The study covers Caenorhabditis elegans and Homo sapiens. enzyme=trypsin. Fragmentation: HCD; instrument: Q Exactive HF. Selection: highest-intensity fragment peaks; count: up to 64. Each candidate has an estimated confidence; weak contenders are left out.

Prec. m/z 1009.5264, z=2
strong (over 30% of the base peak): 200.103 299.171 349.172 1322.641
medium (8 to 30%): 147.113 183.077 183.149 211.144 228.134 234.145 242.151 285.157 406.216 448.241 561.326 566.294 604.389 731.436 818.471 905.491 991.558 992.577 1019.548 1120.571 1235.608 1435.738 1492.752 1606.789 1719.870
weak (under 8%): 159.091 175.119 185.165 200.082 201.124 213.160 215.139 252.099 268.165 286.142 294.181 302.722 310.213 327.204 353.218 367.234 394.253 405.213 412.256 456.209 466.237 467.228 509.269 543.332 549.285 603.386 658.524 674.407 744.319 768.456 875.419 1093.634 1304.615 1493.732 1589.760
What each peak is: 147.11: y1 | 183.08: b2-NH3 | 185.17: int. VL-CO | 200.10: b2 | 201.12: int. LS | 213.16: int. VL | 228.13: int. QV | 234.15: y2 | 285.16: int. LNG | 299.17: b3 | 327.20: int. VLN | 349.17: y3 | 394.25: b4-H2O | 412.26: b4 | 448.24: y4 | 509.27: b5-NH3 | 561.33: y5 | 566.29: b6-NH3 | 674.41: y6 | 731.44: y7 | 818.47: y8 | 905.49: y9 | 1019.55: y10 | 1120.57: y11 | 1235.61: y12 | 1304.62: y13-H2O | 1322.64: y13 | 1435.74: y14 | 1492.75: y15 | 1589.76: y16-NH3 | 1606.79: y16 | 1719.87: y17
Candidate: AQVLNGLSDTNSSGLLVDSK, probability 99%
Modified residues: none; Elemental formula: C84H144N24O33; Mass error: +2.7 ppm; Share of listed intensity explained: 72%; Source protein: Guanyl-specific ribonuclease pgl-1 (pgl-1, Q9TZQ3); Residues: 491-510; Protein's organism: Caenorhabditis elegans; Measured neutral mass: 2017.038 Da; Residues the ladder does not order: A1-Q2